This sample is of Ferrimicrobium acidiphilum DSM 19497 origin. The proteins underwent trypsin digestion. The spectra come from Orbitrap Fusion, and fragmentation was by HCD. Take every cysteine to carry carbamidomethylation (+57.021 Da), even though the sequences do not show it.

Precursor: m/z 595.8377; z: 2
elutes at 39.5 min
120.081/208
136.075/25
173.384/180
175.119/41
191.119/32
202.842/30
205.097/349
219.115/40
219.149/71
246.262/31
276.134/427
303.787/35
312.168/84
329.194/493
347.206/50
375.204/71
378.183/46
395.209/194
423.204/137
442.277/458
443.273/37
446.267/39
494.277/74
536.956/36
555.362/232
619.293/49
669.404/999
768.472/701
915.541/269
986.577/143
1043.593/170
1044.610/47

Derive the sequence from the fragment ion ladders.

Taking the precursor at m/z 595.8377 with its charge of 2+, we get a neutral mass of 1189.661 Da.

y ions read from the C-terminal end; the starting point is water plus a proton (19.018):
y1 175.119: +156.101 = R
y3 329.194: +154.075 = a gap that fits G + P (order open)
y4 442.277: +113.083 = L/I
y5 555.362: +113.085 = L/I
y6 669.404: +114.042 = N
y7 768.472: +99.068 = V
y8 915.541: +147.069 = F
y9 986.577: +71.036 = A
y10 1043.593: +57.016 = G
From the final y ion to the whole peptide (MH+): 147.08 = F

b series, N-terminal residue first, counted from a proton (1.007):
b2 205.097: +204.090 = a gap that fits F + G (order open)
b3 276.134: +71.037 = A
b4 423.204: +147.070 = F

Result: FGAFVNLL[154.075 Da]R, incomplete where a mass is shown. L = Leu or Ile.

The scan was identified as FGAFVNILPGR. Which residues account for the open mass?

PG weighs 154.074, for the gap of 154.075.
Peptide mass: 1189.661 Da (calculated).

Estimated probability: 0.99
Peak annotations:
175.119  y1
329.194  y3
442.277  y4
555.362  y5
669.404  y6
768.472  y7
915.541  y8
986.577  y9
1043.593  y10
205.097  b2
276.134  b3
423.204  b4
312.168  y3-NH3
619.293  b6-NH3
395.209  a4
191.119  int AF-CO
219.115  int AF
375.204  int GAFV
120.081  imm F